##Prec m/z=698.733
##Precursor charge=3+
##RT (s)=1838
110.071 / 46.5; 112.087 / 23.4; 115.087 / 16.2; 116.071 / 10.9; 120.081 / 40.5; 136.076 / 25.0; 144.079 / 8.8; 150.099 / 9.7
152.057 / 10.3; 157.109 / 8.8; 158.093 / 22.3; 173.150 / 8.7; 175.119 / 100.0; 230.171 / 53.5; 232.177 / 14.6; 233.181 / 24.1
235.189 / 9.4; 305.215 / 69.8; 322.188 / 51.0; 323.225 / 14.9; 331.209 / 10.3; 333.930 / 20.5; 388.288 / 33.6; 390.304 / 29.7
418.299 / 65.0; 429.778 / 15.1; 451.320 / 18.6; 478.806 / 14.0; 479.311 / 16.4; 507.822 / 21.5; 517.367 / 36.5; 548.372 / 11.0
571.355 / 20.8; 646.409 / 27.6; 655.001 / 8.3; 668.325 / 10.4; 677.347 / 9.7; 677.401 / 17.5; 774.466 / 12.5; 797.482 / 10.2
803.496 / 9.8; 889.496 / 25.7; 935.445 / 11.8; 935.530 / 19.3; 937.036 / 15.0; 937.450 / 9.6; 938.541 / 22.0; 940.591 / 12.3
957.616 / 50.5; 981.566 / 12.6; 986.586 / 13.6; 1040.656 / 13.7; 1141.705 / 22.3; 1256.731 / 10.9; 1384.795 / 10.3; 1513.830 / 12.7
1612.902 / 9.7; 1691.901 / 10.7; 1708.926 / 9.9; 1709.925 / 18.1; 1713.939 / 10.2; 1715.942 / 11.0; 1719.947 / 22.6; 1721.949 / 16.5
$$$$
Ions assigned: 175.119 is y1, 331.209 is y3, 957.616 is y6, 479.311 is y6^2, 418.299 is b1, 517.367 is b2, 646.409 is b3, 774.466 is b4, 889.496 is b5, 157.109 is y1-H2O, 158.093 is y1-NH3, 940.591 is y6-NH3, 1040.656 is y7-CH4SO, 1141.705 is y8-CH4SO, 1256.731 is y9-CH4SO, 1384.795 is y10-CH4SO, 1513.830 is y11-CH4SO, 1612.902 is y12-CH4SO, 390.304 is a1, 677.401 is parent-CH4SO^3, 112.087 is immonium R-NH3, 305.215 is tag ion
First choice: [+304.2071]-IVEQDTM[+15.9949]PPK[+304.2071]GVR [very high, 99%]
Mods: a TMTpro tag on the N-terminus, oxidation on M7 and a TMTpro tag on K10 | Molecular formula: C79[13C]14H158N20[15N]4O27S | Calculated monoisotopic mass: 2093.1800 Da | Share of listed intensity explained: 45% | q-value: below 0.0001 | Precursor neutral mass: 2093.177 Da

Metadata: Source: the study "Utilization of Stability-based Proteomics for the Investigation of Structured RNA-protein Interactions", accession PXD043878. Species of origin: Homo sapiens. Recorded for this sample: strain: LNCaP; material: nuclear lysate. Enzymatic digestion was performed using trypsin. Fragmentation: HCD; instrument: Orbitrap Exploris 480.